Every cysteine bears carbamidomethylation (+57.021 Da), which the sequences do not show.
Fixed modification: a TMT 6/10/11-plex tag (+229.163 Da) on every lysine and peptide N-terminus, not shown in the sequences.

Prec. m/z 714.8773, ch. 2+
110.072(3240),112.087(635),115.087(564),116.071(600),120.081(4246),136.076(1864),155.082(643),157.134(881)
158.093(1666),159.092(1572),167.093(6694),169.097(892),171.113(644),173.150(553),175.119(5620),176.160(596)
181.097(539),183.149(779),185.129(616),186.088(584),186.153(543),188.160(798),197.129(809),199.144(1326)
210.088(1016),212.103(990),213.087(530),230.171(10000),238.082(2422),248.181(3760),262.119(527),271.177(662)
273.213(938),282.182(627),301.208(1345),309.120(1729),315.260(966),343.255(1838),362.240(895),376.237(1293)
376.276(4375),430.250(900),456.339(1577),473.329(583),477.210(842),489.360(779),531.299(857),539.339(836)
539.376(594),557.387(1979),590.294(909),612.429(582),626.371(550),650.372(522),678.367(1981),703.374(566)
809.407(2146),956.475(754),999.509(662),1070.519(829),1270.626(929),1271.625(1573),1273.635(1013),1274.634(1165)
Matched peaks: y1 = 175.119, y8 = 999.509, b1 = 301.208, b2 = 430.250, b3 = 531.299, b4 = 678.367, b5 = 809.407, b6 = 956.475, b7 = 1070.519, y1-NH3 = 158.093, y2-NH3 = 271.177, a1 = 273.213, a4 = 650.372, immonium R-NH3 = 112.087, immonium F = 120.081, intact tag = 230.171
Candidate: AETFMFNALR
P(correct): 99%
Next best: nothing close
Modified residues: only the fixed ones; Formula: C62[13C]4H102N15[15N]O17S; Share of listed intensity explained: 36%; Measured neutral mass: 1427.740 Da

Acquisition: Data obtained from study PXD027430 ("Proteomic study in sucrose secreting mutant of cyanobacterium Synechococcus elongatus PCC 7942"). Taxon: Synechococcus elongatus PCC 7942 = FACHB-805. Protein pellets digested with trypsin in ammonium bicarbonate/trifluoroethanol after TCEP/iodoacetamide; C18 StageTip cleanup; TMT labelling, pooled, SepPak cleanup; nanoLC C18 125 min gradient; Q Exactive HF-X, top-10 HCD. Experimental condition: strain: PCC 7942. Protease for the digest: trypsin.